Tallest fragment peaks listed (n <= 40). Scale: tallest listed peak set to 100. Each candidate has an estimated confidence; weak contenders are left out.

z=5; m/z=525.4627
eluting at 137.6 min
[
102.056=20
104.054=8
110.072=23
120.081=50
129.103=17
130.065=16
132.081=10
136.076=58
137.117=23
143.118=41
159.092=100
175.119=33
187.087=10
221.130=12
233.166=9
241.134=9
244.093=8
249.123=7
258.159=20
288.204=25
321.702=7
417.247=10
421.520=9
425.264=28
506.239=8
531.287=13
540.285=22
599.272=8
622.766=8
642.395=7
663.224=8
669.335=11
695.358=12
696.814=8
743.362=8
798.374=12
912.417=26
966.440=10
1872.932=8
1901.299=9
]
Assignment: GIWHN(+0.98)DNKTFLVWVNEEDHLR
Confidence: 45%
Runners-up: GIWHNDN(+0.98)KTFLVWVNEEDHLR (40%)
Taxon: Homo sapiens
Measured neutral mass: 2622.277 Da
What each peak is, assuming the first: Imm-W (159.092) | Imm-F (120.081) | a2 (143.118) | y1 (175.119) | y3 (425.264) | y7 (912.417) | y2 (288.204) | Imm-H (110.072) | y4 (540.285) | Imm-E (102.056) | y6 (798.374) | internal TF-CO (221.130) | y5 (669.335) | b8 (966.440) | b10-NH3++ (599.272) | y8++ (506.239) | internal NE (244.093) | internal TF (249.123)

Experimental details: Material from Homo sapiens was analysed. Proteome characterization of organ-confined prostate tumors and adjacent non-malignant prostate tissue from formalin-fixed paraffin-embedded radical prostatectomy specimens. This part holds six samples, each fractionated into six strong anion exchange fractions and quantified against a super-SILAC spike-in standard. Recorded for this sample: material: prostate tissue, FFPE radical prostatectomy; extract: whole cell protein extract, FASP digest; method: super-SILAC spike-in, SAX fractionation, Q Exactive. The protein sample was treated with trypsin for digestion. The fragmentation method was HCD.